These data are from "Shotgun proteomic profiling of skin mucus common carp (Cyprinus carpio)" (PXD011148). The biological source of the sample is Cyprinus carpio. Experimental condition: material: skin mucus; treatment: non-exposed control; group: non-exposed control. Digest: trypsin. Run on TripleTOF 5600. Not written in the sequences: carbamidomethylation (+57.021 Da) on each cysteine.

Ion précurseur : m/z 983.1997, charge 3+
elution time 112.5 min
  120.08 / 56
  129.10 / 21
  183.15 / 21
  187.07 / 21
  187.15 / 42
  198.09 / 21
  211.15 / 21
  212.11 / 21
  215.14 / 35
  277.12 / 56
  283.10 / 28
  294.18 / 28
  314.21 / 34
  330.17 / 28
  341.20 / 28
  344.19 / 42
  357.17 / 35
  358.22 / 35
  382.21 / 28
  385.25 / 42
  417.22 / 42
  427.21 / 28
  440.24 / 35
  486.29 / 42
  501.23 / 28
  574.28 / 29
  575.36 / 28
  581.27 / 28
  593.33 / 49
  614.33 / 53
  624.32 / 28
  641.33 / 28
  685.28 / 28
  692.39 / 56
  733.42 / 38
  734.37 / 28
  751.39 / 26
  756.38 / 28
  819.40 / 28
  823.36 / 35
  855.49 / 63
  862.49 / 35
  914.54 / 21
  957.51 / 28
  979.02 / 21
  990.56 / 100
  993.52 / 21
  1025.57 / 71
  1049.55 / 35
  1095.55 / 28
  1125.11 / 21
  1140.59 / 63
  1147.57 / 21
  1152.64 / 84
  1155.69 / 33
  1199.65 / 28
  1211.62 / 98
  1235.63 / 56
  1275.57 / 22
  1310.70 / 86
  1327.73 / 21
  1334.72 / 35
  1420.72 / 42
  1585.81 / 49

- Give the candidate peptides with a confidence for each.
  TIVAINKDPEAPIFQVADYGLVADLFK (0.99)

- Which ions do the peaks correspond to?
  - 120.08: immonium F
- 187.15: a2
- 215.14: b2
- 294.18: y2
- 314.21: b3
- 358.22: PIF internal
- 385.25: b4
- 593.33: y5
- 692.39: y6
- 855.49: b8
- 1025.57: y9
- 1095.55: y20-H2O^2+
- 1140.59: y10
- 1152.64: b11
- 1211.62: y11
- 1310.70: y12
- 1420.72: y13-H2O
- 1585.81: y14

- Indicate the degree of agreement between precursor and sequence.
  Theoretical m/z = 983.1987, thus error = +1.0 ppm.